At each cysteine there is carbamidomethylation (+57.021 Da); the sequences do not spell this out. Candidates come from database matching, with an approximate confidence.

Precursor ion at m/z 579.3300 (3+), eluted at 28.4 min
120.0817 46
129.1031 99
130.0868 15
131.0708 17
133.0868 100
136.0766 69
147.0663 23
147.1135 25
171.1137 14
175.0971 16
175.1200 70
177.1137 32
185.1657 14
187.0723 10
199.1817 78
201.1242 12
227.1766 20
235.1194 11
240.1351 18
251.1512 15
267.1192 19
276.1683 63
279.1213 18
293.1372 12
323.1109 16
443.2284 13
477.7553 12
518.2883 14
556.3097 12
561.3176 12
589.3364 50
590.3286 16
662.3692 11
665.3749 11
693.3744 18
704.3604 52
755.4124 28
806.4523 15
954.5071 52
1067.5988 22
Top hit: LLGEKQLHIDALETR
Certainty: 99%
Elemental formula: C76H130N22O24; Precursor mass error: +3.1 ppm; Share of listed intensity explained: 45%; Backbone bonds with an ion: 9 of 14; Protein match: Sorting nexin-16 (Snx16, Q8C080); Organism: Mus musculus; Order not fixed by the main ion series: G3-E4, K5-Q6, H8-I9, L12-E13
Labelled peaks: int. LG = 171.1137 | y1 = 175.1200 | int. GE = 187.0723 | a2 = 199.1817 | b2 = 227.1766 | int. LH = 251.1512 | y2 = 276.1683 | int. GEKQ = 443.2284 | y8++ = 477.7553 | y4 = 518.2883 | y5 = 589.3364 | y11++ = 662.3692 | y6 = 704.3604 | y13++ = 755.4124 | y8 = 954.5071 | y9 = 1067.5988

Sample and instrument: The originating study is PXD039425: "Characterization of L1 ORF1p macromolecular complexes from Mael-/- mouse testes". Material from Mus musculus was analysed. The sample: strain: C57BL/6; material: testis extract; genotype: Mael knockout; time: 3 months of age; treatment: anti-ORF1p immunoprecipitation; rnase treatment: none. Digestion protease: trypsin. Instrument: Q Exactive, HCD.